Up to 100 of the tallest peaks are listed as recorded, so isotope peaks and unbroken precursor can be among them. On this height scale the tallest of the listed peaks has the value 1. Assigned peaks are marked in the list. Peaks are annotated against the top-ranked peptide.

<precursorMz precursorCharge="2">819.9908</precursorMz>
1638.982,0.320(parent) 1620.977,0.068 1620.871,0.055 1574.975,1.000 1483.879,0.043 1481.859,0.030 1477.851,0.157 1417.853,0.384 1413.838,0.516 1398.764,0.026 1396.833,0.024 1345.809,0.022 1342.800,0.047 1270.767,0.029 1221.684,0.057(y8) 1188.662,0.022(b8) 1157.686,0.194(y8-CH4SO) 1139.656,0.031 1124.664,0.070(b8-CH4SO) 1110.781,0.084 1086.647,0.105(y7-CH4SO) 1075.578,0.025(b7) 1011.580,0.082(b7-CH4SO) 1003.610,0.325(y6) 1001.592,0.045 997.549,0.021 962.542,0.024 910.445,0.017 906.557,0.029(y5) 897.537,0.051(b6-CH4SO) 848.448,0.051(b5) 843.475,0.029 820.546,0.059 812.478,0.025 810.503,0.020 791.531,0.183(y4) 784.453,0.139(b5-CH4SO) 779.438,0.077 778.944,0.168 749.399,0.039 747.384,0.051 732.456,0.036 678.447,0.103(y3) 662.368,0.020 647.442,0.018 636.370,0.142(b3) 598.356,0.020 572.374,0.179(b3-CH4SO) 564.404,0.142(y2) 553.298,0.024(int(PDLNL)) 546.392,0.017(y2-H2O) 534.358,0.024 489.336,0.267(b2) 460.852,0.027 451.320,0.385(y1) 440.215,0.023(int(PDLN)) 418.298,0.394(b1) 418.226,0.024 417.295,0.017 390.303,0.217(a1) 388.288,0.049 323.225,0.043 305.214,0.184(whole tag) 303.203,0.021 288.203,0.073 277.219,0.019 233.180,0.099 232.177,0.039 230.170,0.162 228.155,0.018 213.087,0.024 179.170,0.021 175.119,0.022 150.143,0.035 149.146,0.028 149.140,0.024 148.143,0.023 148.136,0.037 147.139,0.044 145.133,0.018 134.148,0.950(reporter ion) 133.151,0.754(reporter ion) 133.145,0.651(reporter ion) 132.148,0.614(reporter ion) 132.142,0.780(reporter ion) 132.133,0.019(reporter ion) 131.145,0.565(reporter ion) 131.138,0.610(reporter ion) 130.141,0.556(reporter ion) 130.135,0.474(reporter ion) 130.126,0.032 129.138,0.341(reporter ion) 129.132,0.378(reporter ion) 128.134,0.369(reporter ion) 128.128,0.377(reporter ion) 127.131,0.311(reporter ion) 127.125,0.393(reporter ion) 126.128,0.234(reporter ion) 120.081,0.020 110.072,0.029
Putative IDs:
1. [TMTpro]-IAM[Oxidation]PDLNLK[TMTpro] (near certain)
Modified residues: a TMTpro tag on the N-terminus, oxidation on M3 and a TMTpro tag on K9; Elemental formula: C61[13C]14H129N13[15N]4O20S; Precursor error: -0.1 ppm; Backbone bonds with an ion: 8 of 8; Organism: Python bivittatus; Order taken from the database: none

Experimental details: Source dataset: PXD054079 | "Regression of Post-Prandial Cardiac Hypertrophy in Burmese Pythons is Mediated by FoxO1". The sample was taken from Python bivittatus. Recorded for this sample: material: heart ventricle tissue; mixed: pooled feeding timepoints (TMT multiplex). Proteins were cut into peptides with trypsin. Spectra were acquired on Q Exactive HF-X. The peak lists were processed by MaxQuant, which moves fragments of known charge to their 1+ m/z.